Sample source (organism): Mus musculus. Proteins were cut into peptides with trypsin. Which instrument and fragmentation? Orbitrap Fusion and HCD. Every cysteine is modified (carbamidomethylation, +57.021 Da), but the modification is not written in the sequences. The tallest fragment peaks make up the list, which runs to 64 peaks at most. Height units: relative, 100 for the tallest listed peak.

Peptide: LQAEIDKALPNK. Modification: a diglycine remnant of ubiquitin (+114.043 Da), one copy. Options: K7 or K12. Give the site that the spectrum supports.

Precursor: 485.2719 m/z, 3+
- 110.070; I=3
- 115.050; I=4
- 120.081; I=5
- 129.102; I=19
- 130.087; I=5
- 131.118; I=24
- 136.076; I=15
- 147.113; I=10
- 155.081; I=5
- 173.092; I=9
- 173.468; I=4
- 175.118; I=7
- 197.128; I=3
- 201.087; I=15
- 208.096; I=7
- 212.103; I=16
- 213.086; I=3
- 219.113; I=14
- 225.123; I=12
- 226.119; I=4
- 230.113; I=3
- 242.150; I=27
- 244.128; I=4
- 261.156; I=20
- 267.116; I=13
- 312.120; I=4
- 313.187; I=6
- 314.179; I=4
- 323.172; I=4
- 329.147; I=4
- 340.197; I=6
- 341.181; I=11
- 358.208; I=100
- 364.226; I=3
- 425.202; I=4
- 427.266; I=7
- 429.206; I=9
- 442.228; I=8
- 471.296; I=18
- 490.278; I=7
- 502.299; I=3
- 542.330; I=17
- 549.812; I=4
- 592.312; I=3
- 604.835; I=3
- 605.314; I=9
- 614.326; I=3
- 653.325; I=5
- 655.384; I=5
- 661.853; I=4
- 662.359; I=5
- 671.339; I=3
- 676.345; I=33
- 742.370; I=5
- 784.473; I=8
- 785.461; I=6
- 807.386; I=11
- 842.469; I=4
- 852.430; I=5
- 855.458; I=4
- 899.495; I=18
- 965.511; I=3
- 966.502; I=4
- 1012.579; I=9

The modification sits at K7, so the peptide is LQAEIDK[GG]ALPNK. When tested against y3 at 358.208, y4 at 471.296 and y5 at 542.330, the placement at K7 holds and the placement at K12 does not.

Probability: 99%
Marked peaks:
- 129.102: y1-H2O
- 130.087: y1-NH3
- 147.113: y1
- 173.092: int(AE-CO)
- 201.087: int(AE)
- 212.103: int(PN)
- 225.123: b2-NH3
- 242.150: b2
- 244.128: y2-NH3
- 261.156: y2
- 313.187: b3
- 329.147: int(QAE)
- 340.197: y3-H2O
- 341.181: y3-NH3
- 358.208: y3
- 425.202: b4-NH3
- 427.266: int(K[GG]AL)
- 429.206: int(DK[GG]A)
- 442.228: b4
- 471.296: y4
- 542.330: y5
- 661.853: y11-H2O^2
- 662.359: y11-H2O^2 M+1
- 784.473: y6
- 899.495: y7
- 965.511: b8-H2O
- 1012.579: y8